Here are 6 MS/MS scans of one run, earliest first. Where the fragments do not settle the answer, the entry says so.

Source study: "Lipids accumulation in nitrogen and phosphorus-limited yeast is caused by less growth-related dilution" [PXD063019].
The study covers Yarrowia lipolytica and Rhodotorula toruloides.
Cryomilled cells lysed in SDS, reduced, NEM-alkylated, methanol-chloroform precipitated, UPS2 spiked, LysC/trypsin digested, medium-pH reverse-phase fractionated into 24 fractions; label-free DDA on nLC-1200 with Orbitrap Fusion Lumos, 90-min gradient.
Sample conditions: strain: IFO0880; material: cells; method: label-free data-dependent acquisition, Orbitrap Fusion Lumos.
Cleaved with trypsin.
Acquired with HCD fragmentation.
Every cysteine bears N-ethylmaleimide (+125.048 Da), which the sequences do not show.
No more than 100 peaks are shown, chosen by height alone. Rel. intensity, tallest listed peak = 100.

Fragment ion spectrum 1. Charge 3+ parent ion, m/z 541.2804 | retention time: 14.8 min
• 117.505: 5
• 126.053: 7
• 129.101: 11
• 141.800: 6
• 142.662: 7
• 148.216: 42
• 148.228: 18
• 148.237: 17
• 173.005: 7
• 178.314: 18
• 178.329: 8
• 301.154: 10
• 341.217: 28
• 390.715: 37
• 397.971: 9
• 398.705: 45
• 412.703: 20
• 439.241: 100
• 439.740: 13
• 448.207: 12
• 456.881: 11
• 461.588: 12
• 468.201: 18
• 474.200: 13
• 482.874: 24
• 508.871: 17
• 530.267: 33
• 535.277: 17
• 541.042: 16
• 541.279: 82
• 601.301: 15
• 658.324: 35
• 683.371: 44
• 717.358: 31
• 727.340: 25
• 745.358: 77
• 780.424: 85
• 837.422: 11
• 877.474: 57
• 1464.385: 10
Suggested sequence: RTASNAGSPPPSSAPPK
Confidence: high, 90%
Explained intensity: 68%
Bonds covered: 7 of 16
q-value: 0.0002
Order not shown by the fragments: R1-N5, P11-A14, P15-K17
Annotated peaks: y_1-H2O (129.101), b_6++ (301.154), y_3 (341.217), y_8++ (390.715), b_9-H2O++ (412.703), y_9++ (439.241), y_9++ isotope (439.740), b_5 (530.267), parent-H2O+++ (535.277), parent+++ (541.279), b_6 (601.301), b_7 (658.324), y_7 (683.371), a_8 (717.358), b_8-H2O (727.340), b_8 (745.358), y_8 (780.424), y_9 (877.474)

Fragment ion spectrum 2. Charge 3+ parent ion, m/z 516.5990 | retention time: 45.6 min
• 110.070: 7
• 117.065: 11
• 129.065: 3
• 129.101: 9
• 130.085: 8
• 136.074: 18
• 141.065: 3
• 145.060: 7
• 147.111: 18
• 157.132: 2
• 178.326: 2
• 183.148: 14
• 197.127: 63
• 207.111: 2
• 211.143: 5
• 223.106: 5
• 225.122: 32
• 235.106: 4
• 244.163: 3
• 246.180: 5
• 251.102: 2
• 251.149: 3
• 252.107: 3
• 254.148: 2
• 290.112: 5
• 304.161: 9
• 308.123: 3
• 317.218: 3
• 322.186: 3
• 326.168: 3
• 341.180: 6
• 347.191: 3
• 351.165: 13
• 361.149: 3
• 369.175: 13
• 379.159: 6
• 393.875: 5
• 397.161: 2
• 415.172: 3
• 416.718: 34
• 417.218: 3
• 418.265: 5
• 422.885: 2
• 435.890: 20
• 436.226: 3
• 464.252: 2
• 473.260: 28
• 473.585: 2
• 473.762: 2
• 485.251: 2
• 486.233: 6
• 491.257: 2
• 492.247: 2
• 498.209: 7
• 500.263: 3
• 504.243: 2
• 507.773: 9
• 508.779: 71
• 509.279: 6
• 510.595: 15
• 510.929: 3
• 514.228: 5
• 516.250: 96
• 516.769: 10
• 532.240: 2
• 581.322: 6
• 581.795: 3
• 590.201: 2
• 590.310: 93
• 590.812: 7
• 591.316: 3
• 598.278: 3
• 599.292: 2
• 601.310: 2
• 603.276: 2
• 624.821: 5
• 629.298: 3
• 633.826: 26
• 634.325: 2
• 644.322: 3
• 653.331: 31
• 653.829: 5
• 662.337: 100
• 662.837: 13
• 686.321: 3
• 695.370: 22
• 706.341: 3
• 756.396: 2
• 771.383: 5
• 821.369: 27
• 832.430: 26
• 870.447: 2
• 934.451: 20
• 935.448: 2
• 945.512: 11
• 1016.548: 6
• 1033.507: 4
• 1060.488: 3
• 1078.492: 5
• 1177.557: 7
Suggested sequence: (-18.01)-ELGSYALHNYTAVK
Confidence: moderate, 75%
Annotated peaks: Imm-H (110.070), internal-GS-CO (117.065), y_1-H2O (129.101), y_1-NH3 (130.085), Imm-Y (136.074), internal-GS (145.060), y_1 (147.111), a_2 (197.127), b_2-H2O (207.111), internal-SY-CO (223.106), b_2 (225.122), internal-YA (235.106), y_2 (246.180), internal-SY (251.102), internal-LH (251.149), internal-HN (252.107), a_3 (254.148), internal-GSY-H2O (290.112), internal-GSY (308.123), y_3 (317.218), internal-ALH (322.186), a_4 (341.180), b_4-H2O (351.165), internal-NYT-H2O (361.149), b_4 (369.175), internal-NYT (379.159), internal-HNY (415.172), y_7++ (416.718), y_7++ isotope (417.218), y_4 (418.265), y_11+++ (422.885), internal-ALHN (436.226), y_8-H2O++ (464.252), y_8++ (473.260), y_8++ isotope (473.762), internal-YALH (485.251), y_9-NH3++ (500.263), a_5 (504.243), y_9++ (508.779), y_9++ isotope (509.279), parent-H2O+++ (510.595), parent-H2O+++ isotope (510.929), b_5-H2O (514.228), b_5 (532.240), y_5 (581.322), y_10-NH3++ (581.795), y_10++ (590.310), y_10++ isotope (590.812), y_10++ 2nd isotope (591.316), b_6 (603.276), y_11-H2O++ (624.821), y_11++ (633.826), y_11++ isotope (634.325), y_12-H2O++ (653.331), y_12-H2O++ isotope (653.829), y_12++ (662.337), y_12++ isotope (662.837), y_6 (695.370), y_7 (832.430), y_8 (945.512), y_9 (1016.548)

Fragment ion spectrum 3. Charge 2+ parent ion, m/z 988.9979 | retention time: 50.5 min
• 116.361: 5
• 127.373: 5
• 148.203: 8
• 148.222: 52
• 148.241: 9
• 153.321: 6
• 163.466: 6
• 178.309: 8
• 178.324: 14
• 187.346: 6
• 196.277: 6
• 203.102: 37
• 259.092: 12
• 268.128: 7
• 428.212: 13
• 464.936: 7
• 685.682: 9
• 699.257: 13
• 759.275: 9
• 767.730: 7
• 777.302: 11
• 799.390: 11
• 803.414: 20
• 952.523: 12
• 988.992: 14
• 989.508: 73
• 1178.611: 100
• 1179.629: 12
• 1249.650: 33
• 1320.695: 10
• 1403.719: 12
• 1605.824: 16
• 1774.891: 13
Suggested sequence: EELPTSAAPEPVRAPSAAPS
Confidence: high, 90%
Explained intensity: 51%
Bonds covered: 7 of 19
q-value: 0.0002
Source protein: BY PROTMAP: gi|342319728|gb|EGU11675.1| Proteasome subunit alpha type [Rhodotorula glutinis ATCC 204091] (FGENESH: predicted gene_6.402, A0A0K3CCZ4)
Peptide ends: one end was not made by the enzyme
Order not shown by the fragments: P4-S6, P9-E10, P11-A18, P19-S20
Annotated peaks: y_2 (203.102), b_2 (259.092), internal-PTSAA (428.212), b_8 (799.390), y_17++ (803.414), y_10 (952.523), parent++ (988.992), y_12 (1178.611), y_13 (1249.650), y_14 (1320.695), y_17 (1605.824), b_18 (1774.891)

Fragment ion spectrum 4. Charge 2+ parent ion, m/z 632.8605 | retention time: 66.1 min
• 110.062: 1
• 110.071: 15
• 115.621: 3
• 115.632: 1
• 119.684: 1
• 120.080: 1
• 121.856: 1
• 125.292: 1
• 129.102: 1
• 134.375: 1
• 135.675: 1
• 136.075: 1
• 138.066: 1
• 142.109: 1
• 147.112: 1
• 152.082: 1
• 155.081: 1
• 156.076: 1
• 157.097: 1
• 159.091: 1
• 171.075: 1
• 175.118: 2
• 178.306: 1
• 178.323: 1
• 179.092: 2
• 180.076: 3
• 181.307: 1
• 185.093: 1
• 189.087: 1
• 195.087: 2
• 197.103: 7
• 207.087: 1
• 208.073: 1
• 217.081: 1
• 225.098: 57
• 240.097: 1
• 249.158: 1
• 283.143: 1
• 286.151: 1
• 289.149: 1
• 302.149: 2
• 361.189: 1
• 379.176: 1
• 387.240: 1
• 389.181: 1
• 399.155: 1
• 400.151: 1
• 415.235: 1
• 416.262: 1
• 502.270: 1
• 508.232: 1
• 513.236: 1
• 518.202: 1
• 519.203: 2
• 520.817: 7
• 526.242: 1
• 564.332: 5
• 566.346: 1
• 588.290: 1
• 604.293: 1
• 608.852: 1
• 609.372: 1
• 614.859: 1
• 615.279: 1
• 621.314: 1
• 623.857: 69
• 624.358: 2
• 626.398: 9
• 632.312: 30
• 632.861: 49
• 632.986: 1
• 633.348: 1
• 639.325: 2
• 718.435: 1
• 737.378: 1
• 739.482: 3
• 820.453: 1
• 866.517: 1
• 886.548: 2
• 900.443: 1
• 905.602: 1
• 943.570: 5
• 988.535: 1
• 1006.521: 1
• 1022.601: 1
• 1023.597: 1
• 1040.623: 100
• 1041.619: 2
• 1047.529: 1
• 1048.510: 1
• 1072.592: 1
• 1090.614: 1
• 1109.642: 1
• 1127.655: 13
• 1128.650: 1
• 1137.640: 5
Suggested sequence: HSPGFLPLLQR
Confidence: very high, 99%
Explained intensity: 82%
Bonds covered: 8 of 10
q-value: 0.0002
Peptide ends: one end was not made by the enzyme
Order not shown by the fragments: P7-L8, L9-Q10
Annotated peaks: Imm-H (110.071), Imm-F (120.080), internal-PG (155.081), internal-SP-CO (157.097), y_1 (175.118), internal-SP (185.093), a_2 (197.103), b_2-H2O (207.087), b_2 (225.098), y_2-NH3 (286.151), internal-PGF (302.149), b_4 (379.176), internal-SPGF (389.181), internal-PGFL (415.235), y_3 (416.262), b_5-H2O (508.232), y_9++ (520.817), b_5 (526.242), y_10++ (564.332), y_5-NH3 (609.372), b_6-H2O (621.314), parent-H2O++ (623.857), parent-H2O++ isotope (624.358), y_5 (626.398), parent++ (632.861), b_6 (639.325), y_6 (739.482), y_7 (886.548), y_8 (943.570), y_9-NH3 (1023.597), y_9 (1040.623), y_9 isotope (1041.619), b_10-H2O (1072.592), y_10-H2O (1109.642), y_10 (1127.655), y_10 isotope (1128.650)

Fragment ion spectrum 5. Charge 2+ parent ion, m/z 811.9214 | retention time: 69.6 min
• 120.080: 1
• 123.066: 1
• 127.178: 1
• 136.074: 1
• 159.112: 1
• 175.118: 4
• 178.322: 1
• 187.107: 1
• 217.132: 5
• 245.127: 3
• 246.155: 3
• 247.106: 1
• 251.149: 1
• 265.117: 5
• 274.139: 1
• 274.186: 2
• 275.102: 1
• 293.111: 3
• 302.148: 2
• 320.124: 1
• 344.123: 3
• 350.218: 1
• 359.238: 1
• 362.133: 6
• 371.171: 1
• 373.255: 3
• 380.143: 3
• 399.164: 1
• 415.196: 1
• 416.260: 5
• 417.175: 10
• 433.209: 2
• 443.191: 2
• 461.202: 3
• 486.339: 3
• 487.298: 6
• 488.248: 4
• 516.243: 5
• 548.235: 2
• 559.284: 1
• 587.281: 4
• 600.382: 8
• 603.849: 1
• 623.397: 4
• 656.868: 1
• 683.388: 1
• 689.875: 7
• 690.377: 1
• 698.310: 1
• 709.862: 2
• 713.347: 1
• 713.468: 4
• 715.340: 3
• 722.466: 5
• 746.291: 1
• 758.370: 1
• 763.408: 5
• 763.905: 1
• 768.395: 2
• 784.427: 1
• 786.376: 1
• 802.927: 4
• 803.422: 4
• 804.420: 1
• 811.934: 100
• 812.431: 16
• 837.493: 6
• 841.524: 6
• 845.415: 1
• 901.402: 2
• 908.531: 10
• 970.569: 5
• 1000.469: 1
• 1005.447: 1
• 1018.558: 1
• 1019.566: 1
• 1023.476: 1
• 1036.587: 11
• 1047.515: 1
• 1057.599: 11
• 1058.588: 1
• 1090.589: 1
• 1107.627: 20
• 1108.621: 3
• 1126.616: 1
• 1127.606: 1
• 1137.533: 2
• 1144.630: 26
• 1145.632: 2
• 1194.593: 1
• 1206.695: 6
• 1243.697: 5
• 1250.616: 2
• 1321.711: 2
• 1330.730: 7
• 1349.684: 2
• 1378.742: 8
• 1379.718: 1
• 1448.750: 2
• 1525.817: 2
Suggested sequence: EYSVSSEQILAGIAR
Confidence: very high, 99%
Explained intensity: 31%
Bonds covered: 13 of 14
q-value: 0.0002
Peptide ends: one end was not made by the enzyme
Order not shown by the fragments: E1-Y2
Annotated peaks: Imm-Y (136.074), internal-SV-CO (159.112), y_1 (175.118), internal-SV (187.107), y_2 (246.155), a_2 (265.117), internal-SVS (274.139), b_2-H2O (275.102), b_2 (293.111), y_3 (359.238), b_3-H2O (362.133), b_3 (380.143), y_4 (416.260), b_4-H2O (461.202), y_5 (487.298), b_5-H2O (548.235), y_6 (600.382), y_13-H2O++ (656.868), y_7 (713.468), parent-H2O++ (802.927), parent-H2O++ isotope (803.422), y_8 (841.524), y_9 (970.569), b_9-H2O (1005.447), b_9 (1023.476), y_10 (1057.599), y_11-H2O (1126.616), y_11 (1144.630), y_11 isotope (1145.632), y_12 (1243.697), y_13 (1330.730), b_14 (1448.750)

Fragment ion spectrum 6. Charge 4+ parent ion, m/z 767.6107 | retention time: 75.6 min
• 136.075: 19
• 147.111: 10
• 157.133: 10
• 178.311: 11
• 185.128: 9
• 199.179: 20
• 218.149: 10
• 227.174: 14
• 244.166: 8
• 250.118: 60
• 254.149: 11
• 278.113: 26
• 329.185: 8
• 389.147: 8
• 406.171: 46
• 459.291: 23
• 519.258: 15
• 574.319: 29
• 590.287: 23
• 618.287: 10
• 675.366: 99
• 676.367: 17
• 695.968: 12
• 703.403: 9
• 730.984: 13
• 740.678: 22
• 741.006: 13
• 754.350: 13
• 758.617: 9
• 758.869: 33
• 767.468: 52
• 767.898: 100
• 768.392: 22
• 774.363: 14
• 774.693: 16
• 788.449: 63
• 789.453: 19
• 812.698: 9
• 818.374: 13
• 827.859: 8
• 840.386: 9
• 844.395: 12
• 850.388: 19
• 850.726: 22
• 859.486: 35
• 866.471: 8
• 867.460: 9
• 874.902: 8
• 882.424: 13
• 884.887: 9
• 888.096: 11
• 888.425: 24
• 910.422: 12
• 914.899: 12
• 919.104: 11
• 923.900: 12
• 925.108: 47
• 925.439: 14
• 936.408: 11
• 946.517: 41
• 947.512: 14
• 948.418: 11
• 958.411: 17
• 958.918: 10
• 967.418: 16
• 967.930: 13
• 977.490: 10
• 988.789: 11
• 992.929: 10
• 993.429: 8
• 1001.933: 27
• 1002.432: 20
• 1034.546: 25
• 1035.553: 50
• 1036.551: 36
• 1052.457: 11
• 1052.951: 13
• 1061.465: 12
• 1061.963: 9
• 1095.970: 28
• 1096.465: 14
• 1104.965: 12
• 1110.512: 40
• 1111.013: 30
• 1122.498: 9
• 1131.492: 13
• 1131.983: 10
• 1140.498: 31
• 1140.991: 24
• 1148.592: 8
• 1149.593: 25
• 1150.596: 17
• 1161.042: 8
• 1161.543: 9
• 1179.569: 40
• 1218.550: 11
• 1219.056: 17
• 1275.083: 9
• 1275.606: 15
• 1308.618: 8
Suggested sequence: none found